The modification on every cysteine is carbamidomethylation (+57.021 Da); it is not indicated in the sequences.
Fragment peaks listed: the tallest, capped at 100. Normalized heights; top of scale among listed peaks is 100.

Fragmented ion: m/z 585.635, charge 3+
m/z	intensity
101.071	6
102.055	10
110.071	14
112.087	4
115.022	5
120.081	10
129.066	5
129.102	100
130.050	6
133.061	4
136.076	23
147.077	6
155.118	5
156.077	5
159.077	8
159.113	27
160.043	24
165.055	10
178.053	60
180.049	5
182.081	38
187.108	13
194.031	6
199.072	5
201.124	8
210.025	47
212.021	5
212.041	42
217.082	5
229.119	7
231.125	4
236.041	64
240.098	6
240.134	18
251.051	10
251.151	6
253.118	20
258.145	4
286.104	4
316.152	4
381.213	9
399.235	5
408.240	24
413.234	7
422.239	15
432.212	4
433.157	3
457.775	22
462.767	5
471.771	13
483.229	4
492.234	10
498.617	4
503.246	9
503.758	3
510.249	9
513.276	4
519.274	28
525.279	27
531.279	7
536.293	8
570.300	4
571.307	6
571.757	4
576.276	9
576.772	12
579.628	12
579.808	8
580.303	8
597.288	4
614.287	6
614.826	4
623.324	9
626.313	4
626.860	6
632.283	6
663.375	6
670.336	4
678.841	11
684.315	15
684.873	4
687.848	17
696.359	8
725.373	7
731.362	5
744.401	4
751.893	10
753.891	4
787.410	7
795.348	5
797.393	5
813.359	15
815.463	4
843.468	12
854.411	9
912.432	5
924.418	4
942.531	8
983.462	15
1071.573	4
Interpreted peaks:
102.06,Imm-E
112.09,Imm-R-NH3
136.08,Imm-Y
159.08,b2
182.08,y1
253.12,y2
316.15,int. VES
381.21,y3
413.23,b8-H2O 2+
422.24,b8 2+
433.16,int. ESSE
462.77,b9-H2O 2+
471.77,b9 2+
510.25,y4
536.29,b10 2+
579.63,prec-H2O 3+
579.81,b11 2+
597.29,y5
623.32,b12 2+
670.34,y12 2+
678.84,b13-H2O 2+
684.32,y6
687.85,b13 2+
744.40,b7
751.89,b14 2+
787.41,b15 2+
795.35,y7-H2O
813.36,y7
843.47,b8
912.43,y8
942.53,b9
1071.57,b10
Rank 1: TGEKRATVVESSEKAY
Chance of being right: 99%
Elemental formula: C74H123N21O28 | Monoisotopic mass: 1753.8846 Da | Intensity explained: 28% | Protein: 14-3-3 protein gamma (YWHAG, P61981) | Residues: 139-154 | Taxon: Homo sapiens | Observed mass: 1753.883 Da | Order not shown by the fragments: T1-G2, E3-K4, R5-T7

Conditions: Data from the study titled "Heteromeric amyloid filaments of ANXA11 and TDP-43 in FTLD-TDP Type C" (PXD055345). Taxonomy: Homo sapiens. Conditions of this sample: material: prefrontal cortex, sarkosyl-insoluble filament extract; clinical group: FTLD-TDP type C; extract: sarkosyl-insoluble, chymotrypsin digest; fraction: 1. Proteolysis was carried out with chymotrypsin. Instrument: Q Exactive Plus (fragmentation by HCD).